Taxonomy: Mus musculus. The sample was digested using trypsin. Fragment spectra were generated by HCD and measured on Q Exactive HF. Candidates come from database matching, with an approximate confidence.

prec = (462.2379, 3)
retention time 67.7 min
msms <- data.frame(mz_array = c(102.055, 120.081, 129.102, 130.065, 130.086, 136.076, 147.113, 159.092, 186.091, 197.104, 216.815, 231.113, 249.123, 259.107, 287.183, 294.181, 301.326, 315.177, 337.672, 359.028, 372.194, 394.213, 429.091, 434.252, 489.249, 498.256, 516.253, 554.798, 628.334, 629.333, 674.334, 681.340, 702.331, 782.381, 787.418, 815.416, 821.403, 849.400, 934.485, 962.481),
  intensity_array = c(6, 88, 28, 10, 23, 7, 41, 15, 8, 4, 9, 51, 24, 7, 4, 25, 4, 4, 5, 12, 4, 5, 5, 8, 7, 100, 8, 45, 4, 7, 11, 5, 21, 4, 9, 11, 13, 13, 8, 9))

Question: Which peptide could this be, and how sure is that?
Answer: EFLGRTGGSWFK
ID confidence: secure, 99%
Other possibilities: none

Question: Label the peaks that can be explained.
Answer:
498.256,y9²⁺
120.081,immonium F
554.798,y10²⁺
147.113,y1
129.102,y1-H2O
294.181,y2
249.123,a2
130.086,y1-NH3
159.092,immonium W
489.249,y9-H2O²⁺
259.107,b2-H2O
102.055,a1
681.340,y6
315.177,int GRT
782.381,y7
628.334,y11²⁺
372.194,b3-H2O

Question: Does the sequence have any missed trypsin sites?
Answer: Missed sites: 1, after R5.

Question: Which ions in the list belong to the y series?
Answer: y1, y2, y6, y7, y9, y10 and y11.

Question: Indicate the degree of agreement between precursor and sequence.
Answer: Expected m/z 462.2385; deviation -1.2 ppm.

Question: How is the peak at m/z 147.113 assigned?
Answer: That's y1 at m/z 147.113, in other words the last residue (K), charge 1+.